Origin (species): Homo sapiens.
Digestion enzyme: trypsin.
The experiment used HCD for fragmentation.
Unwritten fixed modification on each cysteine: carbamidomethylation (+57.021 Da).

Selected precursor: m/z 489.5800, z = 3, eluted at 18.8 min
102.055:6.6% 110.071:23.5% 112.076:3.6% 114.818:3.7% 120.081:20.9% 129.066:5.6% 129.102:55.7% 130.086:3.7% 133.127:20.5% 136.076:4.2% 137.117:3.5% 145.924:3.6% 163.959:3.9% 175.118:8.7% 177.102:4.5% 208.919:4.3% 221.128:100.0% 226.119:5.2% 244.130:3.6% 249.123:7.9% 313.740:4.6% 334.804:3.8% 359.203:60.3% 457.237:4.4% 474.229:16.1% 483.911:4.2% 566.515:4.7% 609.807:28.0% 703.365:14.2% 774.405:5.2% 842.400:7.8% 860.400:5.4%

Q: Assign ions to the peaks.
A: 175.118 y1 +R; 359.203 y3 +PS; 474.229 y4 +D; 703.365 y6 +TK; 774.405 y7 +A; 609.807 y11 2+; 249.123 b2 +TF; 221.128 a2; 244.130 internal DK; 120.081 immonium F

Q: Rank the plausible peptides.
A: TFSNDKATKDPSR (0.99)

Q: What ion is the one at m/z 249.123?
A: It is b2 at m/z 249.123: the first 2 residues (TF), charge 1+.

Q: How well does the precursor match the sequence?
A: Theory gives m/z 489.5793; the error is then +1.4 ppm.

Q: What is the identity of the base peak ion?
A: Ion a2 is the peak at m/z 221.128: the first 2 residues (TF), charge 1+, minus CO.

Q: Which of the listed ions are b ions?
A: b2.